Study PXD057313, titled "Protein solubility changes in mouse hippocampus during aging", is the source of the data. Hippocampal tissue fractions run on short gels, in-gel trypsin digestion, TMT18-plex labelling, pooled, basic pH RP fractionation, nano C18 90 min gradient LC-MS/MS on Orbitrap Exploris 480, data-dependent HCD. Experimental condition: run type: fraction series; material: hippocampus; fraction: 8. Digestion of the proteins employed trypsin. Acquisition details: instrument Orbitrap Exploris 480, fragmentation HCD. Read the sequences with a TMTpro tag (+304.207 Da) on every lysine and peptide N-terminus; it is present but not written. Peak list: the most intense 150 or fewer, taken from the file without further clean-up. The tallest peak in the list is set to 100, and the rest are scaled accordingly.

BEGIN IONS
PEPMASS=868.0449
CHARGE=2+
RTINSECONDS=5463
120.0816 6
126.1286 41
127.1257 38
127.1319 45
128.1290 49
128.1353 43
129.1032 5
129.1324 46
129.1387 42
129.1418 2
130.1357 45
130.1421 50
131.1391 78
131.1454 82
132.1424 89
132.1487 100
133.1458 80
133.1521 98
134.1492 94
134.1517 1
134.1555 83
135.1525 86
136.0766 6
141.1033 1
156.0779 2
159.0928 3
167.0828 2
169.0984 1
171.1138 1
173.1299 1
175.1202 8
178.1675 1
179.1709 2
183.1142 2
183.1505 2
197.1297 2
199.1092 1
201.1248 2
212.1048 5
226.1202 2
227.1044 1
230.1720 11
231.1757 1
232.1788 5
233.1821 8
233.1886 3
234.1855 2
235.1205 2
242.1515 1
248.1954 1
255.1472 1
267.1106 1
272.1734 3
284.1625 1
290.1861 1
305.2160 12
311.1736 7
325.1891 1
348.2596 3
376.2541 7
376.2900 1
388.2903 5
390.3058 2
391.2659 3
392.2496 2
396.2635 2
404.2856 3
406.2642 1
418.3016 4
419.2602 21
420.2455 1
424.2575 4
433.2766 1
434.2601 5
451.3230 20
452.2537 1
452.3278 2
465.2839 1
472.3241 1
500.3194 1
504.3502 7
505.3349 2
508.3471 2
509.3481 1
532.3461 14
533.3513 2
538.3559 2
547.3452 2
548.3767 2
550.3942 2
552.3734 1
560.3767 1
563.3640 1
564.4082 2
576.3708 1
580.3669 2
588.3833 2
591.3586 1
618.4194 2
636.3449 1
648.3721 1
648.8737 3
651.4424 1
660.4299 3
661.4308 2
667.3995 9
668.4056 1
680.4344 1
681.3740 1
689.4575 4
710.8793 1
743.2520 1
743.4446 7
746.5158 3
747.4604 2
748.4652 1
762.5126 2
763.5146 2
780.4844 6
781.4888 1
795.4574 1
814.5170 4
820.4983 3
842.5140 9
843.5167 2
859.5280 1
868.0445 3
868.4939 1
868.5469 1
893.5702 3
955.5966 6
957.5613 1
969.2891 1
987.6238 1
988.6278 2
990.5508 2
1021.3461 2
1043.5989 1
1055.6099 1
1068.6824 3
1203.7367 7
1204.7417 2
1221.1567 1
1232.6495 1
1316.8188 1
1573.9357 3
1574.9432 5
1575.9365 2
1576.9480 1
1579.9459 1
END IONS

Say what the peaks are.
451.3230 y1 +K
580.3669 y2 +E
667.3995 y3 +S
780.4844 y4 +I
893.5702 y5 +I
1203.7367 y8 +PNV
1316.8188 y9 +L
419.2602 b1 +N
532.3461 b2 +L
743.4446 b4 +PN
842.5140 b5 +V
955.5966 b6 +I
1068.6824 b7 +I
391.2659 a1
504.3502 a2
814.5170 a5
859.5280 parent-NH3++
868.0445 parent++
311.1736 internal PNV
325.1891 internal LPN
424.2575 internal LPNV
305.2160 cleaved tag
126.1286 reporter ion
127.1257 reporter ion
127.1319 reporter ion
128.1290 reporter ion
128.1353 reporter ion
129.1324 reporter ion
129.1387 reporter ion
129.1418 reporter ion
130.1357 reporter ion
130.1421 reporter ion
131.1391 reporter ion
131.1454 reporter ion
132.1424 reporter ion
132.1487 reporter ion
133.1458 reporter ion
133.1521 reporter ion
134.1492 reporter ion
134.1517 reporter ion
134.1555 reporter ion
135.1525 reporter ion
452.3278 y1 M+1
533.3513 b2 M+1
668.4056 y3 M+1
781.4888 y4 M+1
843.5167 b5 M+1
868.5469 parent++ M+1
1204.7417 y8 M+1

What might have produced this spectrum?
NLPNVIISEK, confident

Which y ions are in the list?
y1, y2, y3, y4, y5, y8 and y9.

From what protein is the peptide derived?
U3 small nucleolar RNA-associated protein 14 homolog A (Utp14a, Q640M1), residues 660 to 669; it is shared, with other genes numbering 1.